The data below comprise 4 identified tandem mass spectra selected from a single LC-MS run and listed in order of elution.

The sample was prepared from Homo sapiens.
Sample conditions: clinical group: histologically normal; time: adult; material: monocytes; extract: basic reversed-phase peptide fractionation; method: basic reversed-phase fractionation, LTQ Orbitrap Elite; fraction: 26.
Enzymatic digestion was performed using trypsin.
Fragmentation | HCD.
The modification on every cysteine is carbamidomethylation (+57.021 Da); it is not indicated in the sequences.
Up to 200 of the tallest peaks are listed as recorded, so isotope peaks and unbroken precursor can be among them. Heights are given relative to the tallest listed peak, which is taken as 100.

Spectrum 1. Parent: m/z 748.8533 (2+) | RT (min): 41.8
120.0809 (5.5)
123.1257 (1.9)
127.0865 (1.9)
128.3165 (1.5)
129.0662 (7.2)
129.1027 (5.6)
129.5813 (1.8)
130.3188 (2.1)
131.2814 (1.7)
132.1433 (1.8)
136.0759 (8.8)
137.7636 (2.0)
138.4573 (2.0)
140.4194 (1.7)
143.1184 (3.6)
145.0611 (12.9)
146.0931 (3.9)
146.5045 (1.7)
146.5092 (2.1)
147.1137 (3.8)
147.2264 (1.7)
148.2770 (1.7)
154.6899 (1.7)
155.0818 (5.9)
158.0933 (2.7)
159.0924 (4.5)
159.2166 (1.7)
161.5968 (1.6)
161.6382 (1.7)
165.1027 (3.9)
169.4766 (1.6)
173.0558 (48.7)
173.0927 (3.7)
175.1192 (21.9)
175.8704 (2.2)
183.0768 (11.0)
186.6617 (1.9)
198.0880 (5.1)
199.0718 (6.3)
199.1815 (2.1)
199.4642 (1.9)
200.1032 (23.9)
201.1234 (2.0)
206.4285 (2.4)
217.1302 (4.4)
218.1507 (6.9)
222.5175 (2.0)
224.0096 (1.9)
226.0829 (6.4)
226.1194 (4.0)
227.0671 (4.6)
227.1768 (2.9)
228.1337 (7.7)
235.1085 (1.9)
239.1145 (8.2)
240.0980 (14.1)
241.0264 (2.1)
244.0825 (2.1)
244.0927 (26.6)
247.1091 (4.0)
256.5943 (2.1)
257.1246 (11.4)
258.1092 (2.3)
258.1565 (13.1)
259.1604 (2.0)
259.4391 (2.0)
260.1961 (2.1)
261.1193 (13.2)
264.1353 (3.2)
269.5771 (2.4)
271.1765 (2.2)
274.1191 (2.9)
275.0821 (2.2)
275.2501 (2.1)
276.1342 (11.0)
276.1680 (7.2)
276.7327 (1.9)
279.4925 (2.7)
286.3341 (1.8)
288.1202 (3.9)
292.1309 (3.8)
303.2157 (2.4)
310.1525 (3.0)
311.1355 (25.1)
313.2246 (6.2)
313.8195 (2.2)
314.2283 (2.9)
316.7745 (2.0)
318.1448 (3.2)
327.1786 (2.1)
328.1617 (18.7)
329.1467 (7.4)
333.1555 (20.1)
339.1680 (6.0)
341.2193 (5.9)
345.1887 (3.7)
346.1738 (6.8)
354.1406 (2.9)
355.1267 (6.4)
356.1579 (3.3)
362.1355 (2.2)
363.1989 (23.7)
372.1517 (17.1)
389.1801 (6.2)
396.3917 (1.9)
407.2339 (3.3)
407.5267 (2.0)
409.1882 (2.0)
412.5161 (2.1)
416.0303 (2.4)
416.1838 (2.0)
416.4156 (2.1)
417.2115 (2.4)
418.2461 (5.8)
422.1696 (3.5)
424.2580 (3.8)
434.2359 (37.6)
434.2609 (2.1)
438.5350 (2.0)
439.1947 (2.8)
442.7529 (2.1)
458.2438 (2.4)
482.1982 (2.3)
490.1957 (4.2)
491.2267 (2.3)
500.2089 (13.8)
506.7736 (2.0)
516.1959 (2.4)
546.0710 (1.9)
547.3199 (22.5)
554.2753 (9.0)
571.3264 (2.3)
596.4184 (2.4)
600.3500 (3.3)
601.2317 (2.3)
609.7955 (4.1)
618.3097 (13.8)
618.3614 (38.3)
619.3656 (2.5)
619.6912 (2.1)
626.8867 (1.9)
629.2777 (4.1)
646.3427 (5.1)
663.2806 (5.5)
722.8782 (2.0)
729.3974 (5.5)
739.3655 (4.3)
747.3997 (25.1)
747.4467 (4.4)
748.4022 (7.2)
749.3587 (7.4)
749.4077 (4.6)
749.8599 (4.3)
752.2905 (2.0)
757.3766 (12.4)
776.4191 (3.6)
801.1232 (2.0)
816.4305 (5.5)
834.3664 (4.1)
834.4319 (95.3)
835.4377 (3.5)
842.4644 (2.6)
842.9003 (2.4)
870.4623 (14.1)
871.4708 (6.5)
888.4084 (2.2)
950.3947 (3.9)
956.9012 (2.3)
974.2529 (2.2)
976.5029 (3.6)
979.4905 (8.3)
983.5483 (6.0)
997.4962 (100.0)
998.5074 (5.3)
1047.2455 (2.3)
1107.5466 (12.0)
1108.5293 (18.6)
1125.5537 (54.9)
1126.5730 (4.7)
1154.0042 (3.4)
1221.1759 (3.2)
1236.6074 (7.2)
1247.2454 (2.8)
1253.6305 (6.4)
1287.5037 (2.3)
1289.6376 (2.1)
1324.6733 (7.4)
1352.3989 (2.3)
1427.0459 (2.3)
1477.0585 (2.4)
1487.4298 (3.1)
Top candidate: (carb)-EAQQYSEALASTR - 99%
Chemical formula: C61H97N19O25
Fragment assignments:
  997.4962 y9
  834.4319 y8
  1125.5537 y10
  173.0558 b1
  618.3614 y6
  434.2359 y4
  244.0927 b2
  200.1032 internal-AQ
  363.1989 y3
  547.3199 y5
  175.1192 y1
  328.1617 internal-AQQ
  1108.5293 y10-17
  372.1517 b3
  500.2089 b4
  618.3097 y11-18^2
  258.1565 y2-18
  145.0611 a1
  1107.5466 y10-18
  257.1246 internal-QQ
  554.2753 y10-18^2
  136.0759 Imm-Y
  979.4905 y9-18
  276.1680 y2
  346.1738 y3-17
  226.0829 b2-18
  355.1267 b3-17
  663.2806 b5
  998.5074 y9+i
  950.3947 b8
  288.1202 internal-SEA
  292.1309 internal-QY
  345.1887 y3-18
  835.4377 y8+i
  600.3500 y6-18
  264.1353 internal-QY-28
  354.1406 b3-18
  158.0933 y1-17
  619.3656 y6+i
  417.2115 y4-17
  491.2267 internal-AQQY
  482.1982 b4-18
  259.1604 y2-18+i

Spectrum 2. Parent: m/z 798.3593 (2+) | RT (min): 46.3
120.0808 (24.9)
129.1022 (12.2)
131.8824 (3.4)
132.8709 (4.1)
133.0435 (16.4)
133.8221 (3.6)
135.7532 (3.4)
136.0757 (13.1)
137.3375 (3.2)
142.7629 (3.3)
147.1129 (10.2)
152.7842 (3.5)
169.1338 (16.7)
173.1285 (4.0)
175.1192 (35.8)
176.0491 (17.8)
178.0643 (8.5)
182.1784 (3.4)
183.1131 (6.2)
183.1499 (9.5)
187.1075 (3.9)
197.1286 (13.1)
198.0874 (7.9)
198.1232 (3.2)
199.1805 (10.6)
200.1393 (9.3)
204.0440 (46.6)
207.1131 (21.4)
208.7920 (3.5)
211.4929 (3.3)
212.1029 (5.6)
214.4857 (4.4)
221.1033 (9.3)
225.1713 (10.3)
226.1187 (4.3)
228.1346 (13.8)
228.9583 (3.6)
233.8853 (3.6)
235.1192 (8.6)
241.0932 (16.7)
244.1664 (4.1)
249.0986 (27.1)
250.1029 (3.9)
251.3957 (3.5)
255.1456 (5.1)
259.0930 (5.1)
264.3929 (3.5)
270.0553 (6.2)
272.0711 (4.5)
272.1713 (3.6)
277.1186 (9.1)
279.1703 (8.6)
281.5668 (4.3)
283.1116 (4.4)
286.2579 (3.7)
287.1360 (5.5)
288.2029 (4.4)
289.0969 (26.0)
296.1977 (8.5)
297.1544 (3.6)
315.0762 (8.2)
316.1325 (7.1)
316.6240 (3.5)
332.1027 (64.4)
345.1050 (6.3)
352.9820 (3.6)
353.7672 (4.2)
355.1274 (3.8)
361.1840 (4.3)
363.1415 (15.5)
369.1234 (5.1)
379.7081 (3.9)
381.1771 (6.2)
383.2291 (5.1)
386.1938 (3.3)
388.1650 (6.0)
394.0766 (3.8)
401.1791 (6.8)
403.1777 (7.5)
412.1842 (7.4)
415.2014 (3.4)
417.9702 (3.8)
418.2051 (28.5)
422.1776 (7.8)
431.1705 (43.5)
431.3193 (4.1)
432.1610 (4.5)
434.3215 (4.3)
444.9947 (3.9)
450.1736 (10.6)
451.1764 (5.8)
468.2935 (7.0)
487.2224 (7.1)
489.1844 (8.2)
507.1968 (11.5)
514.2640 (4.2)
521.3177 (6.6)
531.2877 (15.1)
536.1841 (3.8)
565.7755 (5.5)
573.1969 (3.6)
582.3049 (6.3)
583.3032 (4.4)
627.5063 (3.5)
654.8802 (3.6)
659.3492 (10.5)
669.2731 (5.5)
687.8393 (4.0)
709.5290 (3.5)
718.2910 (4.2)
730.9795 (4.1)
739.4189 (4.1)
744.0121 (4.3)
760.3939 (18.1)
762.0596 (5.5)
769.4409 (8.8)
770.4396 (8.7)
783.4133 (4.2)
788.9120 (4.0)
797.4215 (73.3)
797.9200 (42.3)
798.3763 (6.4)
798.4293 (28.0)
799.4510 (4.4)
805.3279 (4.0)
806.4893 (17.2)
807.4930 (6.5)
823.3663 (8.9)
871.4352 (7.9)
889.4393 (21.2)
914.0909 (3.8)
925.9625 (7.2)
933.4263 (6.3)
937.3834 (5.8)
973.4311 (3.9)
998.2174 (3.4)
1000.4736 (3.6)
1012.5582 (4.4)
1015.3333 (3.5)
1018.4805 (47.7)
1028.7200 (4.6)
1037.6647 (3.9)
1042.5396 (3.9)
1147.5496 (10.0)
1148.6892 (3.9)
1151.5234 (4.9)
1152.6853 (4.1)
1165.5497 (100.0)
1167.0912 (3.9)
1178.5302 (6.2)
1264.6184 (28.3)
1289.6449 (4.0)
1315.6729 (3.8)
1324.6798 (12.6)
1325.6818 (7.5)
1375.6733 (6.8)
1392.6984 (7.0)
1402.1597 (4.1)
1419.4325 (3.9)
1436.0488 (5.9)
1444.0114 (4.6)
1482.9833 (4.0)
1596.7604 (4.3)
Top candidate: (carb)-CQVFEETQIGGER - 99%
Chemical formula: C65H102N20O25S
Fragment assignments:
  1165.5497 y10
  332.1027 b2
  1018.4805 y9
  204.0440 b1
  431.1705 b3
  175.1192 y1
  418.2051 y4
  1264.6184 y11
  120.0808 Imm-F
  889.4393 y8
  760.3939 y7
  176.0491 a1
  133.0435 Imm-C(cam)
  531.2877 y5
  228.1346 internal-QV
  659.3492 y6
  1147.5496 y10-18
  200.1393 internal-QV-28
  277.1186 internal-FE
  315.0762 b2-17
  871.4352 y8-18
  403.1777 a3
  401.1791 y4-17
  287.1360 y2-17
  259.0930 internal-EE
  361.1840 y3
  514.2640 y5-17
  687.8393 y12-18^2
  1000.4736 y9-18

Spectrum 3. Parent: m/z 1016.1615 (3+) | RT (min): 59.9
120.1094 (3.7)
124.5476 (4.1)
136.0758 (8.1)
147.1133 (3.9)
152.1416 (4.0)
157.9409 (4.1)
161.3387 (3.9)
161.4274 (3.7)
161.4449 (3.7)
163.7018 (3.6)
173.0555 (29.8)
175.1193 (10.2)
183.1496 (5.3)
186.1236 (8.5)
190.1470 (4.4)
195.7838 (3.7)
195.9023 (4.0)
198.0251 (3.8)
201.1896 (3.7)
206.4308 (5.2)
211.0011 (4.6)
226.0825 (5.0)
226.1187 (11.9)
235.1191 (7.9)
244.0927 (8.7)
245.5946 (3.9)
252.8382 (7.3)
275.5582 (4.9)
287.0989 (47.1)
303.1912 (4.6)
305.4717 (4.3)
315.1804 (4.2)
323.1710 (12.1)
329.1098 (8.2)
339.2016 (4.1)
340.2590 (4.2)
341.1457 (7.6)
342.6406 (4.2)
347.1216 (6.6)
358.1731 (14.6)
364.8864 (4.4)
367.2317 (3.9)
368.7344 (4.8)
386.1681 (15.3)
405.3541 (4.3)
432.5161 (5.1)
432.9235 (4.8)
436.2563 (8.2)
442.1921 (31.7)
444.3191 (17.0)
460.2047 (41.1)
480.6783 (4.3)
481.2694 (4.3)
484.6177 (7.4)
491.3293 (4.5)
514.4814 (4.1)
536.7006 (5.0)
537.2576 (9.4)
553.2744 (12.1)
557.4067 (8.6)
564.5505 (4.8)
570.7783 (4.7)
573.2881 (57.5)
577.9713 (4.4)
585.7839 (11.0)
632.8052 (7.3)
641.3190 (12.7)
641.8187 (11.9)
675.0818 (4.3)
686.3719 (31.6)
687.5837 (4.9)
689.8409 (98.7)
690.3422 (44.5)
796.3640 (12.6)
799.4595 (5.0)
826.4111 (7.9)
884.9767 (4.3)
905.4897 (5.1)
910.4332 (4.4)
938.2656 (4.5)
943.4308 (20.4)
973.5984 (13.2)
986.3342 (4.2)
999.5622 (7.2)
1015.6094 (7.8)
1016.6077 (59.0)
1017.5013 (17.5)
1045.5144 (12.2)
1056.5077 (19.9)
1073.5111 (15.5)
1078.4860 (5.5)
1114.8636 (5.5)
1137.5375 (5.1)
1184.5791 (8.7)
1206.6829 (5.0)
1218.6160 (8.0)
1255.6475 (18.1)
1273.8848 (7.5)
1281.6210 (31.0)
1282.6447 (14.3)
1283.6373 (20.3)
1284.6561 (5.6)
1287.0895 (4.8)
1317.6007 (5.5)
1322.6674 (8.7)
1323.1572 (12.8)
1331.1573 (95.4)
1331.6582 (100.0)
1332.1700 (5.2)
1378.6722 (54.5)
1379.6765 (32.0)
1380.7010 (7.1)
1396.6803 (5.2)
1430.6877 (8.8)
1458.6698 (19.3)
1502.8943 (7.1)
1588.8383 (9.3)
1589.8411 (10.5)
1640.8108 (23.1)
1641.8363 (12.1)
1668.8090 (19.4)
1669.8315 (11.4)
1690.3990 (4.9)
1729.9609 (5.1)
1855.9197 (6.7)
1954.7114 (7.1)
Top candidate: (carb)-ENVPENSRPATGYPLPPQIFNESQYR - 99%
Chemical formula: C134H200N38O44
Fragment assignments:
  1331.6582 y23^2+i
  689.8409 y11^2
  1331.1573 y23^2
  1378.6722 y11
  287.0989 b2
  690.3422 y11^2+i
  1379.6765 y11+i
  1281.6210 y10
  173.0555 b1
  1640.8108 a15
  943.4308 y7
  1056.5077 y8
  1668.8090 b15
  1458.6698 b13
  386.1681 b3
  358.1731 a3
  1282.6447 y22^2
  641.3190 y10^2
  796.3640 y6
  323.1710 internal-PPQ
  553.2744 y4
  226.1187 internal-PQ
  641.8187 y10^2+i
  1589.8411 y13+i
  175.1193 y1
  1588.8383 y13
  1184.5791 y9
  1322.6674 y23-17^2
  244.0927 internal-EN
  436.2563 internal-LPPQ
  136.0758 Imm-Y
  341.1457 internal-PEN
  632.8052 y10-17^2
  1380.7010 y24^2
  1332.1700 y23^2+2i
  1137.5375 b10
  226.0825 internal-EN-18
  339.2016 internal-PQI

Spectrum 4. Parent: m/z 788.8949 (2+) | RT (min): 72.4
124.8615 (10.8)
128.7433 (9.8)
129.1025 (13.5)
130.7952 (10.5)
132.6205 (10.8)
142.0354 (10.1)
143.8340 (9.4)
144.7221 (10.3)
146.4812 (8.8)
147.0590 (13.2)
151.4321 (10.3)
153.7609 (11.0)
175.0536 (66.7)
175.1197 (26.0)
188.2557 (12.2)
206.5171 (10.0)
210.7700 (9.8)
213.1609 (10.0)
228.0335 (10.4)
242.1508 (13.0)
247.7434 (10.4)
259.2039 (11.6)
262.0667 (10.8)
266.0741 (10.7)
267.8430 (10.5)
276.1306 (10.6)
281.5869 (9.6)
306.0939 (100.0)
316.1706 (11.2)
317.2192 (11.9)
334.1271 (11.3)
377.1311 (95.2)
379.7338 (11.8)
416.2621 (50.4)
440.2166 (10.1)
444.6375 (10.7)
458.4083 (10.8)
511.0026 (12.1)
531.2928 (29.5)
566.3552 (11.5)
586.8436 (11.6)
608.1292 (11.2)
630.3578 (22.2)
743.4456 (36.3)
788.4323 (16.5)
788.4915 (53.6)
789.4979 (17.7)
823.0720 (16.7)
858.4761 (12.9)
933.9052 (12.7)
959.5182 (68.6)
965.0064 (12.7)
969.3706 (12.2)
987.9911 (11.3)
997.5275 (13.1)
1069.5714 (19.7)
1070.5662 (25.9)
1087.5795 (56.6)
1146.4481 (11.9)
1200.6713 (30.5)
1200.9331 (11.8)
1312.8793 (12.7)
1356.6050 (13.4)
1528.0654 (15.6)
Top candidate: (carb)-MMALQTDIVDLQR - 99%
Chemical formula: C65H113N19O22S2
Fragment assignments:
  306.0939 b2
  377.1311 b3
  959.5182 y8
  175.0536 b1
  1087.5795 y9
  416.2621 y3
  743.4456 y6
  1200.6713 y10
  531.2928 y4
  175.1197 y1
  1070.5662 y9-17
  630.3578 y5
  1069.5714 y9-18
  147.0590 a1
  242.1508 internal-LQ
  858.4761 y7
  316.1706 internal-MAL
  213.1609 internal-IV